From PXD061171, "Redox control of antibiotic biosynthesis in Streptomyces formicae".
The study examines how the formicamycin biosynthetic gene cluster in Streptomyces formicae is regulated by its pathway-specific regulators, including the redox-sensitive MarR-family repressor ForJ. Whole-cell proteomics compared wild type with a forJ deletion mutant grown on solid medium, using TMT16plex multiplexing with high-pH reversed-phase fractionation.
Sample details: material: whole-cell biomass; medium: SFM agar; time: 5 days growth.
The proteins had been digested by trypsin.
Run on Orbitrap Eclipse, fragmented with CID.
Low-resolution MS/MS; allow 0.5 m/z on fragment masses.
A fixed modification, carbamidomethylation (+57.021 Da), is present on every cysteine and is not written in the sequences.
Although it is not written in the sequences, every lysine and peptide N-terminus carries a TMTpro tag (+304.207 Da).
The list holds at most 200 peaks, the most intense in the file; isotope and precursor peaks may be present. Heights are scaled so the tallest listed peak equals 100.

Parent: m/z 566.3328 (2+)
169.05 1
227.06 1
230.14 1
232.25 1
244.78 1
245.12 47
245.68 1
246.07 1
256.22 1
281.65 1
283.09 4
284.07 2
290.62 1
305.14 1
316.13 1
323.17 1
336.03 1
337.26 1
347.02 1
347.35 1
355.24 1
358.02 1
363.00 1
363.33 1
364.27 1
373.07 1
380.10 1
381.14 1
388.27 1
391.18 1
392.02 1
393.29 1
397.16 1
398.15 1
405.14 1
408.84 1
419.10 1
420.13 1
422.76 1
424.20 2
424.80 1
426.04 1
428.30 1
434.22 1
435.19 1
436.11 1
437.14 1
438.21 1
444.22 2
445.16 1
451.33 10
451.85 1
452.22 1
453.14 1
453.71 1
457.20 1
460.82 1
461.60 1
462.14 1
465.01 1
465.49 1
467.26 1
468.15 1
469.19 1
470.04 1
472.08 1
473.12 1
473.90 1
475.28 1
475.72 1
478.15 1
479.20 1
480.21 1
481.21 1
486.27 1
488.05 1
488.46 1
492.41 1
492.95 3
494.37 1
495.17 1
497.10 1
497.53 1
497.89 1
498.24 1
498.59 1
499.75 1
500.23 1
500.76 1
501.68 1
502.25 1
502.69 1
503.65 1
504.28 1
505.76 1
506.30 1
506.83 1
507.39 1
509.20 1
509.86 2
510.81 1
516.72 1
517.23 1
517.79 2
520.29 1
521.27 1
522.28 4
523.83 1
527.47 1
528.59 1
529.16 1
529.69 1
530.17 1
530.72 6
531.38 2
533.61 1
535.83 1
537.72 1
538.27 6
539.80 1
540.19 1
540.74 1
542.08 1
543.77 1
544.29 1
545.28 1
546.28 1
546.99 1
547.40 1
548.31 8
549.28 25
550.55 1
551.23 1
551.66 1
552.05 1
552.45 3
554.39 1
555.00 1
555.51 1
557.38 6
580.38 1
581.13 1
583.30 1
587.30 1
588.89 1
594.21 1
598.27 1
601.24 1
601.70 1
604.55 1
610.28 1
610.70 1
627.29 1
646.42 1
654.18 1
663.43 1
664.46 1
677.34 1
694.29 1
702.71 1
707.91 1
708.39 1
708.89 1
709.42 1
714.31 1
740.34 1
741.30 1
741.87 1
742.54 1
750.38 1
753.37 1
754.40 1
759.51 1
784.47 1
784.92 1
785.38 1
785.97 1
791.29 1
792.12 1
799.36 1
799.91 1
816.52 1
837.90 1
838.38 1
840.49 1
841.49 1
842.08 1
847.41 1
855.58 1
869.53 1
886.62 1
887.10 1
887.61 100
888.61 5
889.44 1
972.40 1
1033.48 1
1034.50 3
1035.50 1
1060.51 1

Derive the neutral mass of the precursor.
In daltons, 1130.651, from (m/z − 1.00728) × 2.

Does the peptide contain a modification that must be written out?
No modifications to list.

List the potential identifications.
LLDLGAPE
How sure: 95%

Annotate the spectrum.
y2 at 245.12, precursor-H2O 2+ at 557.38, b6 at 887.61, b6 isotope at 888.61

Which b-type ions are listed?
b6.

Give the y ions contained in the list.
y2.